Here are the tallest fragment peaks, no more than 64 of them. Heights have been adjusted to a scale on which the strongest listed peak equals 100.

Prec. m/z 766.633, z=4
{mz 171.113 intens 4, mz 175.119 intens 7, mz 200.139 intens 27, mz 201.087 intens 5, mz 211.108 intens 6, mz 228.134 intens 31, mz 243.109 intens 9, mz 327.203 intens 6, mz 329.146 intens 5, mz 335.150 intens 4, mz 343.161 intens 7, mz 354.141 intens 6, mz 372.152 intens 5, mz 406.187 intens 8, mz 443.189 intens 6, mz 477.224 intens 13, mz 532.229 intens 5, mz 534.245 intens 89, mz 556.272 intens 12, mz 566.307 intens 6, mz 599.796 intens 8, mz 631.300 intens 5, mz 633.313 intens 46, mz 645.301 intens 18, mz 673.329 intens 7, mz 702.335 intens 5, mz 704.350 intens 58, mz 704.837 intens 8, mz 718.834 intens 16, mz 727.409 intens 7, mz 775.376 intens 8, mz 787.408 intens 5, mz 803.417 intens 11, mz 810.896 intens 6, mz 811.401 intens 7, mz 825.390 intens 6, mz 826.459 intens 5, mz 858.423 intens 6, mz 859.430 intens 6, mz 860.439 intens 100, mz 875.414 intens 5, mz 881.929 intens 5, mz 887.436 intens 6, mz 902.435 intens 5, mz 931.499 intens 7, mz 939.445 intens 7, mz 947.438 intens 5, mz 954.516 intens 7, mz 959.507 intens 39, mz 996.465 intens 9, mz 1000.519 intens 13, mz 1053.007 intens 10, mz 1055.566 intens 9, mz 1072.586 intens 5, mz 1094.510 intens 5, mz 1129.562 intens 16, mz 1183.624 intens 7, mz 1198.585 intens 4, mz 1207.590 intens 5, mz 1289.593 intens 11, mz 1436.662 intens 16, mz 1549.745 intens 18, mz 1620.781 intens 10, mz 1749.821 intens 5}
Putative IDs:
1) NLDPQRYIEC[Carbamidomethyl]FIAEQNLVGVAVGAAC[Carbamidomethyl]R: 99%
Modified residues: carbamidomethylation on C10 and carbamidomethylation on C26; Elemental formula: C132H211N39O41S2; Calculated mass: 3062.5066 Da; Taxon: Drosophila melanogaster; Precursor neutral mass: 3062.503 Da
Fragment annotation: 171.113 internal VA, 175.119 y1, 200.139 a2, 201.087 internal AE, 211.108 b2-NH3, 228.134 b2, 243.109 internal QN, 327.203 internal NLV, 329.146 internal AEQ, 335.150 y2, 343.161 b3, 354.141 internal EQN-H2O, 372.152 internal EQN, 406.187 y3, 443.189 internal AEQN, 477.224 y4, 534.245 y5, 633.313 y6, 645.301 b10++, 704.350 y7, 718.834 b11++, 775.376 b12++, 787.408 internal PQRYIE, 803.417 y8, 810.896 b13++, 811.401 b13++ isotope, 860.439 y9, 875.414 b14++, 887.436 b7, 939.445 b15++, 959.507 y10, 996.465 b16++, 1000.519 b8, 1053.007 b17++, 1055.566 y11-NH3, 1072.586 y11, 1129.562 b9, 1207.590 b21-NH3++, 1289.593 b10, 1436.662 b11, 1549.745 b12, 1620.781 b13, 1749.821 b14

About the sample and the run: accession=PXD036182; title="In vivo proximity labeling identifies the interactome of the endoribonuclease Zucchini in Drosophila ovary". This sample is of Drosophila melanogaster origin. Conditions of this sample: material: ovary; genotype: transgenic Zucchini-TurboID; treatment: bait: Zucchini-TurboID; extract: streptavidin-enriched biotinylated peptides. Digest: trypsin. For these measurements the instrument was Orbitrap Eclipse and fragmentation was done by HCD.